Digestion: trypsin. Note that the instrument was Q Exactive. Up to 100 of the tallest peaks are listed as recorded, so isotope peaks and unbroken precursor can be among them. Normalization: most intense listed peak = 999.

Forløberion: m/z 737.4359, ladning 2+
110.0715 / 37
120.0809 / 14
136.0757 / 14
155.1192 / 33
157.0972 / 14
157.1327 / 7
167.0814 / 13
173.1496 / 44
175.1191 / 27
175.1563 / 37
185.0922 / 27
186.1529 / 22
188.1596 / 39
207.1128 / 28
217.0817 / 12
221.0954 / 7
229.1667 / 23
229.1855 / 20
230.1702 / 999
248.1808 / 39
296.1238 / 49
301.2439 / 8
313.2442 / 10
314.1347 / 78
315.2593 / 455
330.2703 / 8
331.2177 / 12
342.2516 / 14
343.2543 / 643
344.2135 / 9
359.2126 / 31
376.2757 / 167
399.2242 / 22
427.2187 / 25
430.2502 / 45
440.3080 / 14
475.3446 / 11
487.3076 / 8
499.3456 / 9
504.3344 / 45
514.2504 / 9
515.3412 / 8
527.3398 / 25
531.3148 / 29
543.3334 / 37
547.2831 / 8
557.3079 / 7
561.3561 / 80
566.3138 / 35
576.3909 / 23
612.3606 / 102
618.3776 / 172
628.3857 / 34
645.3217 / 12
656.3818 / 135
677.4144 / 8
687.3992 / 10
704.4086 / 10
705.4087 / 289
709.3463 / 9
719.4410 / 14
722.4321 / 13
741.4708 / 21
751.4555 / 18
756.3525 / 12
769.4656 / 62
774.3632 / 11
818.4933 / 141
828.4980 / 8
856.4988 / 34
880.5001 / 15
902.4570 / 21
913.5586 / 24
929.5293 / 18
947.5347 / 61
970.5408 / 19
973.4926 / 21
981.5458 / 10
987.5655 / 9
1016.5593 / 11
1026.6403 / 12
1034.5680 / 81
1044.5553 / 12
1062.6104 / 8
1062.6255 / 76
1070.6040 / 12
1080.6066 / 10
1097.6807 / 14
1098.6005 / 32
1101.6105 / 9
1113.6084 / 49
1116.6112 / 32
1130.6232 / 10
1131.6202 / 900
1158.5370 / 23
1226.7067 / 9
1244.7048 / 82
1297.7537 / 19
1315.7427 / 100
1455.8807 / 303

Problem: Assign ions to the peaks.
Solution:
  376.28 y1
  504.33 y2
  561.36 y3
  618.38 y4
  705.41 y5
  818.49 y6
  947.53 y7
  1034.57 y8
  1131.62 y9
  566.31 y9++
  343.25 b1
  440.31 b2
  527.34 b3
  656.38 b4
  769.47 b5
  856.50 b6
  970.54 b8
  1098.60 b9
  487.31 y2-NH3
  687.40 y5-H2O
  929.53 y7-H2O
  1016.56 y8-H2O
  1113.61 y9-H2O
  557.31 y9-H2O++
  751.46 b5-H2O
  315.26 a1
  499.35 a3
  628.39 a4
  741.47 a5
  828.50 a6
  1070.60 a9
  157.10 PS-CO internal
  167.08 PS-H2O internal
  185.09 PS internal
  217.08 SE internal
  296.12 PSE-H2O internal
  314.13 PSE internal
  427.22 PSEI internal
  514.25 PSEIS internal
  230.17 whole tag

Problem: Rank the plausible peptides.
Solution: {"(tmt)-LPSEISGGQK(tmt)": 0.99}

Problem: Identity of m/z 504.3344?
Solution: The m/z 504.3344 peak is y2, meaning the last 2 residues (QK), charge 1+.

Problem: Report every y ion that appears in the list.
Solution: y1, y2, y3, y4, y5, y6, y7, y8 and y9.